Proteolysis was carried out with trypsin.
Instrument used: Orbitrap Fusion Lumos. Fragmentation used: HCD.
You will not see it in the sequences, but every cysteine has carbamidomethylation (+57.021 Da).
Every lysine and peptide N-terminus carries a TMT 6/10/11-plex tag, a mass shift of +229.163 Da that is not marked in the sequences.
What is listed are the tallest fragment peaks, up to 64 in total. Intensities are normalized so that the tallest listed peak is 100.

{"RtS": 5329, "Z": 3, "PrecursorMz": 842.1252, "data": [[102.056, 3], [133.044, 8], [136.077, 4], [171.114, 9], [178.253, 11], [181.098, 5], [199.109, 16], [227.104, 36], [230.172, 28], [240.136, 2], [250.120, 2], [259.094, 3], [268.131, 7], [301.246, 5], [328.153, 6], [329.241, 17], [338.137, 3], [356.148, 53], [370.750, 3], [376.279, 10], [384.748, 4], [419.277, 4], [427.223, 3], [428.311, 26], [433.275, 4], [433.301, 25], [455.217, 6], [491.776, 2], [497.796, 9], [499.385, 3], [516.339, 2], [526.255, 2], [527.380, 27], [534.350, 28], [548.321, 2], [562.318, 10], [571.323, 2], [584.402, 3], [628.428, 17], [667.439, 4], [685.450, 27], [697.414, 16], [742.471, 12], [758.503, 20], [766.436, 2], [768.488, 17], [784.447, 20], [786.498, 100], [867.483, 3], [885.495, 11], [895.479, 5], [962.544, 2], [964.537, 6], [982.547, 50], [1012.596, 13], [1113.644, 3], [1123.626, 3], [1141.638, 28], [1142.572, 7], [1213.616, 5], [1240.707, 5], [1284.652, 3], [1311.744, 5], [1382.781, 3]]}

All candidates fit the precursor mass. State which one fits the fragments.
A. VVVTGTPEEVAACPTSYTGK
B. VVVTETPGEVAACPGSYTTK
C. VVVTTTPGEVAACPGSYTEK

Candidate A.

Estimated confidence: very strong
Fragment ions: {"102.056": "immonium E", "133.044": "immonium C(cam)", "136.077": "immonium Y", "171.114": "internal VA", "181.098": "internal TP-18", "199.109": "internal TP", "227.104": "internal PE", "230.172": "cleaved tag", "259.094": "internal EE", "301.246": "a1", "328.153": "internal TPE", "329.241": "b1", "338.137": "internal PEE-18", "356.148": "internal PEE", "376.279": "y1", "428.311": "b2", "433.301": "y2", "455.217": "internal PEEV", "491.776": "y7^2", "499.385": "a3", "516.339": "y3-18", "526.255": "internal PEEVA", "527.380": "b3", "534.350": "y3", "628.428": "b4", "667.439": "b5-18", "685.450": "b5", "697.414": "y4", "758.503": "a6", "766.436": "y5-18", "768.488": "b6-18", "784.447": "y5", "786.498": "b6", "867.483": "y6-18", "885.495": "y6", "964.537": "y7-18", "982.547": "y7", "1012.596": "b8", "1113.644": "a9", "1123.626": "b9-18", "1141.638": "b9", "1142.572": "y8", "1213.616": "y9", "1240.707": "b10", "1284.652": "y10", "1311.744": "b11", "1382.781": "b12"}